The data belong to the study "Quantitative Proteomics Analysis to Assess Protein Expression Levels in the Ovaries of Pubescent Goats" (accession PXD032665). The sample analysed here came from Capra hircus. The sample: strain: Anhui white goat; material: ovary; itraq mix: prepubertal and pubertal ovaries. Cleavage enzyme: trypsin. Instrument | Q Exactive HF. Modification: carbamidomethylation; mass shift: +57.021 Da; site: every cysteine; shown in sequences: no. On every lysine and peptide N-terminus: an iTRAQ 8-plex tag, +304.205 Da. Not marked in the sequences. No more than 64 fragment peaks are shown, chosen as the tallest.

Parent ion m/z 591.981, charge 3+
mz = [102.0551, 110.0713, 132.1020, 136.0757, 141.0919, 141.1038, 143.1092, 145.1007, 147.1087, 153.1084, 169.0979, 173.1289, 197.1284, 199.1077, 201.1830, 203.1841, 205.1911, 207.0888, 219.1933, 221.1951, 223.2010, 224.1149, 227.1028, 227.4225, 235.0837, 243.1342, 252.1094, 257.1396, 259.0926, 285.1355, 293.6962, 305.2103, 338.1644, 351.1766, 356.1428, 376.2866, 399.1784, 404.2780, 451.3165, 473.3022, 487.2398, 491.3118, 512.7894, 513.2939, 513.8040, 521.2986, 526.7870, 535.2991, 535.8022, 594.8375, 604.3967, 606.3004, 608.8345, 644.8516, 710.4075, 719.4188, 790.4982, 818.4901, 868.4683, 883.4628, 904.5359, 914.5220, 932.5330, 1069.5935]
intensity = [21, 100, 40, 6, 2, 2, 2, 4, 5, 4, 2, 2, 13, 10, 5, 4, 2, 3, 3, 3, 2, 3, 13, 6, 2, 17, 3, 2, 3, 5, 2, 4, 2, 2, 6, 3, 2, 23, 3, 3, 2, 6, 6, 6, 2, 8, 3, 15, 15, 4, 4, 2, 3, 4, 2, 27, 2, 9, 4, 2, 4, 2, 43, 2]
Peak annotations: 110.0713 = imm(H) | 932.5330 = b6 | 132.1020 = y1 | 719.4188 = b4 | 404.2780 = b1 | 102.0551 = imm(E) | 243.1342 = y2-H2O | 535.8022 = b7++ isotope | 535.2991 = b7++ | 227.1028 = internal PE | 199.1077 = internal PE-CO | 818.4901 = b5 | 491.3118 = b2 | 356.1428 = internal PEE | 285.1355 = internal HF | 305.2103 = cleaved tag | 904.5359 = a6 | 604.3967 = b3 | 473.3022 = b2-H2O | 252.1094 = internal NH | 526.7870 = b7-NH3++ | 608.8345 = b8++ | 259.0926 = internal EE | 376.2866 = a1 | 224.1149 = internal NH-CO | 257.1396 = internal HF-CO | 1069.5935 = b7 | 351.1766 = internal VNH | 914.5220 = b6-H2O | 399.1784 = internal NHF | 790.4982 = a5 | 487.2398 = y4 | 169.0979 = internal AP
Call: VSLDVNHFAPEEL
Estimated probability: 99%
Elemental formula: C73[13C]7H124N19[15N]O25
Intensity explained: 77%
Residues the ladder does not order: P10-E12